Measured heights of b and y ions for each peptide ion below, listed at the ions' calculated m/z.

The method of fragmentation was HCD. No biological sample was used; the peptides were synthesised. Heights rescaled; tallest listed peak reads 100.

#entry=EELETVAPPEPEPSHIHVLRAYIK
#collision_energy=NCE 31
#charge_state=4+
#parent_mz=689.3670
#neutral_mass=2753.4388
147.11 6% [y1]
259.09 10% [b2]
260.20 2% [y2]
372.18 5% [b3]
478.62 2% [y12 3+]
500.31 3% [y8 2+]
501.22 3% [b4]
553.98 7% [y14 3+]
556.85 2% [y9 2+]
602.27 3% [b5]
629.35 6% [y16 3+]
661.70 100% [y17 3+]
668.90 2% [y11 2+]
685.38 2% [y18 3+]
701.34 7% [b6]
717.42 25% [y12 2+]
763.48 3% [y6]
772.37 7% [b7]
781.94 2% [y13 2+]
830.47 48% [y14 2+]
894.99 3% [y15 2+]
943.52 33% [y16 2+]
992.04 15% [y17 2+]
999.61 7% [y8]
1027.56 4% [y18 2+]
1433.84 3% [y12]
$$$$

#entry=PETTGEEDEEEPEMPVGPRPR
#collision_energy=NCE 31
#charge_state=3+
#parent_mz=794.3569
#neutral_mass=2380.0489
175.12 2% [y1]
227.10 82% [b2]
263.17 1% [y4 2+]
272.17 6% [y2]
291.68 4% [y5 2+]
328.15 27% [b3]
389.74 10% [y7 2+]
429.20 5% [b4]
455.26 20% [y8 2+]
486.22 2% [b5]
519.78 1% [y9 2+]
525.33 2% [y4]
568.31 45% [y10 2+]
582.35 3% [y5]
615.26 5% [b6]
632.83 16% [y11 2+]
681.42 1% [y6]
697.35 13% [y12 2+]
744.30 3% [b7]
761.87 35% [y13 2+]
778.47 9% [y7]
819.38 20% [y14 2+]
859.33 3% [b8]
883.90 24% [y15 2+]
909.51 6% [y8]
948.43 13% [y16 2+]
976.94 47% [y17 2+]
988.37 1% [b9]
1027.46 42% [y18 2+]
1077.98 100% [y19 2+]
1135.60 6% [y10]
1142.51 34% [y20 2+]
1246.46 4% [b11]
1472.55 1% [b13]
$$$$

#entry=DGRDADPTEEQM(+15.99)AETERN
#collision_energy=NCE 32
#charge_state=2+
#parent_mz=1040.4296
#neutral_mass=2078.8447
289.16 3% [y2]
329.16 4% [b3]
418.20 1% [y3]
444.18 7% [b4]
515.22 14% [b5]
519.25 4% [y4]
630.25 100% [b6]
719.33 2% [y6]
957.39 3% [b9]
974.40 5% [b17 2+]
982.92 10% [y17 2+]
994.43 2% [y8]
1086.43 2% [b10]
1450.61 8% [y12]
$$$$

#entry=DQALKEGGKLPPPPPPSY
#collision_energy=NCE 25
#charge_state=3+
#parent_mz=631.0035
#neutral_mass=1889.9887
182.08 100% [y1]
244.09 42% [b2]
269.11 12% [y2]
315.13 39% [b3]
366.17 67% [y3]
428.21 16% [b4]
463.22 74% [y4]
520.79 32% [b10 2+]
560.27 29% [y5]
569.32 38% [b11 2+]
617.84 56% [b12 2+]
657.32 22% [y6]
666.37 58% [b13 2+]
668.35 5% [y13 2+]
685.35 8% [b6]
714.90 81% [b14 2+]
732.40 4% [y14 2+]
742.37 7% [b7]
754.38 16% [y7]
763.42 75% [b15 2+]
788.94 5% [y15 2+]
811.95 4% [b16 2+]
824.46 13% [y16 2+]
851.43 14% [y8]
855.46 87% [b17 2+]
927.49 8% [b9]
1040.57 18% [b10]
$$$$

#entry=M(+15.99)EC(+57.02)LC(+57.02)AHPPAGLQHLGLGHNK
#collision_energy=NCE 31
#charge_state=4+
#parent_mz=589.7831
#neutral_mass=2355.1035
147.11 20% [y1]
261.16 19% [y2]
398.21 5% [y3]
437.12 8% [b3]
438.25 19% [y8 2+]
455.24 10% [y4]
480.27 44% [y14 3+]
602.98 16% [y17 3+]
625.34 57% [y6]
640.67 7% [y18 3+]
671.37 20% [y13 2+]
694.02 26% [y19 3+]
719.90 100% [y14 2+]
738.43 22% [y7]
$$$$

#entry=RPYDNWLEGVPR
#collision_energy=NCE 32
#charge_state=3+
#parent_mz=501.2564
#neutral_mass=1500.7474
136.59 1% [y2 2+]
175.12 8% [y1]
186.12 1% [y3 2+]
254.16 4% [b2]
272.17 19% [y2]
335.70 1% [y6 2+]
371.24 3% [y3]
416.69 4% [b6 2+]
417.22 3% [b3]
428.26 55% [y4]
473.23 1% [b7 2+]
532.25 12% [b4]
557.30 100% [y5]
646.29 46% [b5]
670.39 25% [y6]
832.37 48% [b6]
856.47 1% [y7]
945.46 6% [b7]
1131.52 1% [b9]
$$$$

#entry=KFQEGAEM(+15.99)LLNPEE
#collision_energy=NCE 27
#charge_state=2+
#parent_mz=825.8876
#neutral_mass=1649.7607
148.06 1% [y1]
276.17 1% [b2]
277.10 4% [y2]
374.16 100% [y3]
404.23 2% [b3]
469.21 4% [b8 2+]
488.20 18% [y4]
525.75 3% [b9 2+]
533.27 3% [b4]
582.29 1% [b10 2+]
590.29 1% [b5]
601.28 1% [y5]
639.31 2% [b11 2+]
661.33 3% [b6]
687.84 2% [b12 2+]
714.37 1% [y6]
752.36 1% [b13 2+]
790.37 4% [b7]
861.40 1% [y7]
937.41 5% [b8]
1050.49 9% [b9]
1163.58 16% [b10]
1277.62 32% [b11]
$$$$